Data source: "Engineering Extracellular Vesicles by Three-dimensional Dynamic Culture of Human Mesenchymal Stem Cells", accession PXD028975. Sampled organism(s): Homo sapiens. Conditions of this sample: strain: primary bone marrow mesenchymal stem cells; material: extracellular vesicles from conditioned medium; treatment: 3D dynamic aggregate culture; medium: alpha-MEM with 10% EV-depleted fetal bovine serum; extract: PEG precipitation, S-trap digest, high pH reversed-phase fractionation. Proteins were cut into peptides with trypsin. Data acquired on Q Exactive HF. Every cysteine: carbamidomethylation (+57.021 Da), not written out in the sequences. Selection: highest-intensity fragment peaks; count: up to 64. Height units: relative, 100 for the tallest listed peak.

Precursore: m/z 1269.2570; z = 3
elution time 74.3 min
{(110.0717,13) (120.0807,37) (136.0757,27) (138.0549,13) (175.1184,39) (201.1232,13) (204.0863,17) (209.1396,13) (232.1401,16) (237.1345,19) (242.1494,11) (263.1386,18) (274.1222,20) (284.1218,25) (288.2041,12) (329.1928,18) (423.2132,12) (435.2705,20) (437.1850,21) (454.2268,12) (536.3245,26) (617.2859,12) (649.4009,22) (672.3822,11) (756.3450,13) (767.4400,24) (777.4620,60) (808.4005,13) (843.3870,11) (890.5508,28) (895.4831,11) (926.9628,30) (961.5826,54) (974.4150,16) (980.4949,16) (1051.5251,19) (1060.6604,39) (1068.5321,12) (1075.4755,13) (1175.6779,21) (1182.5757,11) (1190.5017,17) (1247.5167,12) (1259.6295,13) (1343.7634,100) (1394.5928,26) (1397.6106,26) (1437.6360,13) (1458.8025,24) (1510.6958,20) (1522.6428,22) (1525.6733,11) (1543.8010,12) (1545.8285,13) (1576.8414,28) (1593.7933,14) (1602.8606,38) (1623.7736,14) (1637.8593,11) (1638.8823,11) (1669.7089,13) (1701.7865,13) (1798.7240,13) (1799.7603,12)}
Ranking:
1) HVWFGESMTDGFQFEYGGQGSDPADVAIQLTFLR: 99%
Formula: C173H245N43O53S | Calculated monoisotopic mass: 3804.7519 Da | Error: -0.7 ppm | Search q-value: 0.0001 | Protein match: Collagen alpha-1(I) chain (COL1A1, P02452) | Neutral mass: 3804.749 Da
Interpreted peaks:
y1: 175.1184
y2: 288.2041
y3: 435.2705
y4: 536.3245
y5: 649.4009
y6: 777.4620
y7: 890.5508
y8: 961.5826
y9: 1060.6604
y10: 1175.6779
y12: 1343.7634
y12++: 672.3822
y13: 1458.8025
y14: 1545.8285
y15: 1602.8606
b2: 237.1345
b3: 423.2132
b6: 756.3450
b7: 843.3870
b8: 974.4150
b9: 1075.4755
b10: 1190.5017
b11: 1247.5167
b12: 1394.5928
b13: 1522.6428
b14: 1669.7089
b15: 1798.7240
a2: 209.1396
internal IQ: 242.1494
internal DPA: 284.1218
internal PADVA: 454.2268
immonium H: 110.0717
immonium F: 120.0807
immonium Y: 136.0757